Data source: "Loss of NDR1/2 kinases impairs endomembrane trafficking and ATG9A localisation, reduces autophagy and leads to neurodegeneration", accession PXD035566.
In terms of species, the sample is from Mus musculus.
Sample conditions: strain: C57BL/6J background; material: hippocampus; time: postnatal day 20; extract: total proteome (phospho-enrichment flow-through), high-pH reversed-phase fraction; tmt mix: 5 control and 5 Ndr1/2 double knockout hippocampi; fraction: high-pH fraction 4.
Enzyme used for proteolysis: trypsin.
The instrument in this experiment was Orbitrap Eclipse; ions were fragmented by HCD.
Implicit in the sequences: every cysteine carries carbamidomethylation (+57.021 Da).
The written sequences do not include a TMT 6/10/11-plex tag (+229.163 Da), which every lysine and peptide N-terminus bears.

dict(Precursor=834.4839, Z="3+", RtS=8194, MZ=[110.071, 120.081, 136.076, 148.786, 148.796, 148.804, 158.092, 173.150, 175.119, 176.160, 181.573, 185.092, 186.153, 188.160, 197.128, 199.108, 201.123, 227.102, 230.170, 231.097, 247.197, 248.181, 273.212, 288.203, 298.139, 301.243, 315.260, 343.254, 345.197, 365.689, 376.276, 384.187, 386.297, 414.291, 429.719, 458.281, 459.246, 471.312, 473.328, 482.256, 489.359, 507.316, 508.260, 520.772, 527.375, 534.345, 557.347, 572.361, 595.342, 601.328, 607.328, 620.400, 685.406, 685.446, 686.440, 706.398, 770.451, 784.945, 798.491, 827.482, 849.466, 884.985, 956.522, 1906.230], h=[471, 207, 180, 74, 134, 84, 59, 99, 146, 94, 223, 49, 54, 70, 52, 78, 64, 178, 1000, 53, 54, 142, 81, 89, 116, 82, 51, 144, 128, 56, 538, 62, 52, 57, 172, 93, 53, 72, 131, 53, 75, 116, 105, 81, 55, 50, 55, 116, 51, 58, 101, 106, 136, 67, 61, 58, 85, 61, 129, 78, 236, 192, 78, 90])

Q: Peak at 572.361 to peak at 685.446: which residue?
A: Gap of 113.085 observed, consistent with residue mass 113.084 for leucine or isoleucine (L/I).

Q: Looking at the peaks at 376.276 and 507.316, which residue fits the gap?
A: The observed gap, 131.040, agrees with the residue mass of methionine (M), 131.040.

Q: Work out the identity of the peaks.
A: tag ion 230.170; y1 376.276; b12^2 849.466; b13^2 884.985; y2 507.316; b3 572.361; y3 620.400; y6-H2O^2 458.281; b4 685.446; b11^2 784.945

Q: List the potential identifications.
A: TLQILRENLEEEAIIMK (confidence 98%)

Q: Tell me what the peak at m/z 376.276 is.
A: m/z 376.276: y1, the last residue (K), charge 1+.